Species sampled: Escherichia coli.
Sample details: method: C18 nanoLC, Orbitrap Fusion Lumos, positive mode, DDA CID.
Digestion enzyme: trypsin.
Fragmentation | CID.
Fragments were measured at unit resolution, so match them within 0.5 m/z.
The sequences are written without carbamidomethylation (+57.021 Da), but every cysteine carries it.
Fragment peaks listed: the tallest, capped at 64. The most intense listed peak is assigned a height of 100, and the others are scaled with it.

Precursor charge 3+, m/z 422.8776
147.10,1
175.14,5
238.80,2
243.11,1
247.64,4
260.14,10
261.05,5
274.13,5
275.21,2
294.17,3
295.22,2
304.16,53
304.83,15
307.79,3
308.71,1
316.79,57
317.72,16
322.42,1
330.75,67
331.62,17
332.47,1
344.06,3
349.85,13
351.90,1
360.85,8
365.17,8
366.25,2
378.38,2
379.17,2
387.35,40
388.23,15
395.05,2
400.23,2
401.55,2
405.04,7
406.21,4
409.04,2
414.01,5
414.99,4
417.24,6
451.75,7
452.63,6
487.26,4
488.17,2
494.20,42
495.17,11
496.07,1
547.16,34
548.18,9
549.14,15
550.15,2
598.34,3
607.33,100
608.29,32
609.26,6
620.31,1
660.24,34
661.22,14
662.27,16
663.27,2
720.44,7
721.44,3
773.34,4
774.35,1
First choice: HM[+15.9949]DFIIEAFK, 99%
Formula: C59H87N13O16S
Calculated mass: 1265.6114 Da
Share of listed intensity explained: 65%
Bond coverage: 6 of 9
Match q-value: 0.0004
Measured neutral mass: 1265.611 Da
Cleavage: one end was not made by the enzyme
Order taken from the database: H1-D3, F9-K10
Peak annotations:
ion	m/z
y4++	247.64
b4++	274.13
y2+	294.17
y5++	304.16
b5++	330.75
y6++	360.85
y3+	365.17
y3+ iso1	366.25
b6++	387.35
b3+	400.23
b7++	451.75
b8++	487.26
y4+	494.20
y4+ iso1	495.17
b4+	547.16
b4+ iso1	548.18
y5+	607.33
y5+ iso1	608.29
b5+	660.24
b5+ iso1	661.22
y6+	720.44
y6+ iso1	721.44
b6+	773.34
b6+ iso1	774.35